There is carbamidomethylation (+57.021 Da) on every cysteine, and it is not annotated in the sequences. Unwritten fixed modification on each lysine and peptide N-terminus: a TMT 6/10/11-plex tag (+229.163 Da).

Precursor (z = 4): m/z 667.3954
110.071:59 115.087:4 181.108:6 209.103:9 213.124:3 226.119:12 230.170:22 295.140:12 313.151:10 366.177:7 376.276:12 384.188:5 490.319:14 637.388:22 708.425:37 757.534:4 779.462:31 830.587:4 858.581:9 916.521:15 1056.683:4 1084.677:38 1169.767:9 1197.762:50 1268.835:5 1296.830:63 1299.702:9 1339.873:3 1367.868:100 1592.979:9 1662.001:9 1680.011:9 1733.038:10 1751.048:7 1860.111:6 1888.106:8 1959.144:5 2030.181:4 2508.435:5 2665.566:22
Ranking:
* GIKTPEIVAPQSAHAAFNK [0.99]
Modified residues: only the fixed ones | Precursor mass error: +0.0 ppm | Bonds covered: 14 of 18 | Protein match: Sphingosine-1-phosphate lyase 1 (SGPL1, O95470) | Protein positions: 229-247 | Measured neutral mass: 2665.552 Da
Peak labels: 376.276 -> y1 | 490.319 -> y2 | 637.388 -> y3 | 708.425 -> y4 | 779.462 -> y5 | 916.521 -> y6 | 1299.702 -> y10 | 757.534 -> b3 | 858.581 -> b4 | 1084.677 -> b6 | 1197.762 -> b7 | 1296.830 -> b8 | 1367.868 -> b9 | 1592.979 -> b11 | 1680.011 -> b12 | 1751.048 -> b13 | 1888.106 -> b14 | 1959.144 -> b15 | 2030.181 -> b16 | 1662.001 -> b12-H2O | 1733.038 -> b13-H2O | 830.587 -> a4 | 1056.683 -> a6 | 1169.767 -> a7 | 1268.835 -> a8 | 1339.873 -> a9 | 1860.111 -> a14 | 181.108 -> internal-AH-CO | 209.103 -> internal-AH | 226.119 -> internal-PQ | 295.140 -> internal-PQS-H2O | 313.151 -> internal-PQS | 384.188 -> internal-APQS | 110.071 -> immonium H | 230.170 -> tag ion

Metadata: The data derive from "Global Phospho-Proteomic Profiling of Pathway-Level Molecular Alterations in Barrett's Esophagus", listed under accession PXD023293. The material is from Homo sapiens. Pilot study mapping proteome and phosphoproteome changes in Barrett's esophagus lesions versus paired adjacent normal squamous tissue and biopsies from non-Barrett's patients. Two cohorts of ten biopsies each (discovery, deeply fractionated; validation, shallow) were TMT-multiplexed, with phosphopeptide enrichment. The sample: material: esophageal biopsy; multiplexed: Barrett's esophagus, paired adjacent normal and non-Barrett's control biopsies. The proteins underwent trypsin digestion. Instrument for these spectra: Q Exactive HF-X. Charge deconvolution was applied to those fragments whose charge was readable.